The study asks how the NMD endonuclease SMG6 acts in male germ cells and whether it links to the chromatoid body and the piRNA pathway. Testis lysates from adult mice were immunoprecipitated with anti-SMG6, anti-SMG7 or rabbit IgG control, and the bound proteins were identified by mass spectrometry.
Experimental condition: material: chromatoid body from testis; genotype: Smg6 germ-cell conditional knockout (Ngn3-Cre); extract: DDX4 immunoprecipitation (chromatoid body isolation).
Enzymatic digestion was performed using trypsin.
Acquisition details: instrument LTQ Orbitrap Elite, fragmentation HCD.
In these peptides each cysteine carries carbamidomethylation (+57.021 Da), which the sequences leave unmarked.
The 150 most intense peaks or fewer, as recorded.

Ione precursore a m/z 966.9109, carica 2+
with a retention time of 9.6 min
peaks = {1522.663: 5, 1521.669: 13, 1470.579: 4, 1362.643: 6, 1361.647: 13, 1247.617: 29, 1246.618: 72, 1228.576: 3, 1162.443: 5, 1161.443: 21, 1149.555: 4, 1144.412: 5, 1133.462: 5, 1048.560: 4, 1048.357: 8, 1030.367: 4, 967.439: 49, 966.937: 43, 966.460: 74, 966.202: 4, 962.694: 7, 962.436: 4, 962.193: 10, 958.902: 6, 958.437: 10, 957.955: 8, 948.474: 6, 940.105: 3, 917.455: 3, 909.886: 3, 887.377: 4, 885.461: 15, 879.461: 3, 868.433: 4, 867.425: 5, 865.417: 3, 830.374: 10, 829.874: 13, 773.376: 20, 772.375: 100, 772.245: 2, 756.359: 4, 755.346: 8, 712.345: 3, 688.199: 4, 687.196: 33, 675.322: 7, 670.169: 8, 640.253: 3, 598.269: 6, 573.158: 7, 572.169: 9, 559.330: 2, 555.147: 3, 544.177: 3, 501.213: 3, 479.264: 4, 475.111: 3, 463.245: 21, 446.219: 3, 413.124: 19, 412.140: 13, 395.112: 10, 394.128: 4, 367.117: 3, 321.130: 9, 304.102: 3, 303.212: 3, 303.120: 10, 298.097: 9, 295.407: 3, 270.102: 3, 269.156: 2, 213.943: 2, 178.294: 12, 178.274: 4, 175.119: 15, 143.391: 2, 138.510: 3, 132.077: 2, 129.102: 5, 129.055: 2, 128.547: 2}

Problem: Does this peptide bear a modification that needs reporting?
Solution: None.

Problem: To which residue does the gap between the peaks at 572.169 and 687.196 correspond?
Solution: Gap 115.027: aspartate (D), residue mass 115.027.

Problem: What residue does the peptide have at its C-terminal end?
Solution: Arginine (R)

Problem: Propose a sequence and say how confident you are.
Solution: NCHCDPTYLPPDCKR, probability 99%

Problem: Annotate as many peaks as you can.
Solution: y1 at 175.119 | y2 at 303.212 | y3 at 463.245 | y5 at 675.322 | y6 at 772.375 | y7 at 885.461 | y9 at 1149.555 | y10 at 1246.618 | y11 at 1361.647 | y12 at 1521.669 | y13²⁺ at 829.874 | y14²⁺ at 909.886 | b3 at 412.140 | b4 at 572.169 | b5 at 687.196 | b8 at 1048.357 | b9 at 1161.443 | b12 at 1470.579 | y3-NH3 at 446.219 | y6-NH3 at 755.346 | b3-H2O at 394.128 | b3-NH3 at 395.112 | b4-NH3 at 555.147 | b5-NH3 at 670.169 | b9-NH3 at 1144.412 | a4 at 544.177 | CH-CO internal at 270.102 | CH internal at 298.097 | HCD internal at 413.124 | PDCK internal at 501.213 | b5 isotope at 688.199 | y6 isotope at 773.376 | y13²⁺ isotope at 830.374 | b9 isotope at 1162.443 | y10 isotope at 1247.617 | y11 isotope at 1362.643 | y12 isotope at 1522.663

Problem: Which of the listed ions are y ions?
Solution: y1, y2, y3, y5, y6, y7, y9, y10, y11, y12, y13 and y14.

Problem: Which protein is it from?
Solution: Disintegrin and metalloproteinase domain-containing protein 2 (Adam2, Q60718), residues 635 to 649.